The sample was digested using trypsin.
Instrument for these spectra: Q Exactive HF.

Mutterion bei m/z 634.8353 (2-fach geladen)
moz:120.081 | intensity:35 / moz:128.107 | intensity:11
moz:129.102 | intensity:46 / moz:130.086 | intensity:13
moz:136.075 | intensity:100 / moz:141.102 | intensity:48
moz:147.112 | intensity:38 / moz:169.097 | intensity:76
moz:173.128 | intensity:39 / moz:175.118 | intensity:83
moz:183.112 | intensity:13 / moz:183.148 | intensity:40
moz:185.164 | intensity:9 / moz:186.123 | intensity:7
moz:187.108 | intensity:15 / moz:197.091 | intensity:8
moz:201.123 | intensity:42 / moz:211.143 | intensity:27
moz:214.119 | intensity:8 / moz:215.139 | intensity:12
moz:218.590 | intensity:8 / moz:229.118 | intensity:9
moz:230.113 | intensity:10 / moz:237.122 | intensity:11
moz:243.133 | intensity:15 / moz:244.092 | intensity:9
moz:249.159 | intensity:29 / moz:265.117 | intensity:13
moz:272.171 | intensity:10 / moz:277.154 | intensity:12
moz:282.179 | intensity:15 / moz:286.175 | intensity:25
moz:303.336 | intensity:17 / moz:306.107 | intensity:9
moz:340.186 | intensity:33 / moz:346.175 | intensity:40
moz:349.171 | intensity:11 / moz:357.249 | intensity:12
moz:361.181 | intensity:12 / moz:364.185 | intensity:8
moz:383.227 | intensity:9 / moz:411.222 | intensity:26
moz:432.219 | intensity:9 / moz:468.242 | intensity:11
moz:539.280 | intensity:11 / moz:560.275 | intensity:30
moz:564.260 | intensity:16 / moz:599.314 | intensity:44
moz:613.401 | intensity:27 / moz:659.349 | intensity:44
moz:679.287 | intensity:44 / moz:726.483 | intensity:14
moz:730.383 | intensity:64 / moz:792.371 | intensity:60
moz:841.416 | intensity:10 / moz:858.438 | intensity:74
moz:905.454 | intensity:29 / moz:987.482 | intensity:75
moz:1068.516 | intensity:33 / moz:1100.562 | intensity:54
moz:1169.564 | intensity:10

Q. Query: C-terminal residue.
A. Arginine, i.e. R.

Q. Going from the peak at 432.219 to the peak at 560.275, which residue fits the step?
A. The step is 128.056; glutamine (Q) has residue mass 128.059 and matches it.

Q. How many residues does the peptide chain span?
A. It contains 12 residues.

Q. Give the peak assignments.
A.
| m/z | ion |
|---|---|
| 175.118 | y1 +R |
| 361.181 | y3 +AD |
| 432.219 | y4 +A |
| 560.275 | y5 +Q |
| 659.349 | y6 +V |
| 730.383 | y7 +A |
| 858.438 | y8 +Q |
| 987.482 | y9 +E |
| 1100.562 | y10 +L |
| 599.314 | y11²⁺ +P |
| 169.097 | b2 +AP |
| 282.179 | b3 +L |
| 411.222 | b4 +E |
| 539.280 | b5 +Q |
| 841.416 | y8-NH3 |
| 141.102 | a2 |
| 383.227 | a4 |
| 183.148 | internal-PL-CO |
| 211.143 | internal-PL |
| 215.139 | internal-LE-CO |
| 243.133 | internal-LE |
| 340.186 | internal-PLE |
| 468.242 | internal-PLEQ |

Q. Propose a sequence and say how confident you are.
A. APLEQAVQAADR [secure, 99%]